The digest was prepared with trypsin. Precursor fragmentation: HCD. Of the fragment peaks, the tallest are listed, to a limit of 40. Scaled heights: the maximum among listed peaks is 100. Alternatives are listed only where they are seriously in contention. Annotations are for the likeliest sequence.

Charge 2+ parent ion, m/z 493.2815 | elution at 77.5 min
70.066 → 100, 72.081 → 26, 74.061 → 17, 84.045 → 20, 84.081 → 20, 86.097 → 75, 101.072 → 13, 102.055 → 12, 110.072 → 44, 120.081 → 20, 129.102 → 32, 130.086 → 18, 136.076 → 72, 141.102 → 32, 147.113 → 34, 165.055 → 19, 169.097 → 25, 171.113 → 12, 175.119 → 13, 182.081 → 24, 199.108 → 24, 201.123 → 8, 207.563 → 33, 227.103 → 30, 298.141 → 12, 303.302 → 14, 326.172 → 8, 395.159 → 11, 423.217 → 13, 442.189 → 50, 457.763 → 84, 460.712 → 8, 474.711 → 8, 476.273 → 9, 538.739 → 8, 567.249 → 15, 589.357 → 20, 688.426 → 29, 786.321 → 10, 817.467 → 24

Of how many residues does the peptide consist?
9 amino acid residues.

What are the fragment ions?
y1 147.113
y4 476.273
y5 589.357
y6 688.426
y7 817.467
y8++ 457.763
b2 169.097
b3 298.141
y1-H2O 129.102
y1-NH3 130.086
a2 141.102
PE-CO internal 199.108
SL internal 201.123
PE internal 227.103
PEV internal 326.172
imm. P 70.066
imm. V 72.081
imm. E-H2O 84.045
imm. K-NH3 84.081
imm. L/I 86.097
imm. E 102.055

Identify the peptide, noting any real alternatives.
1. APEVIESLK	99%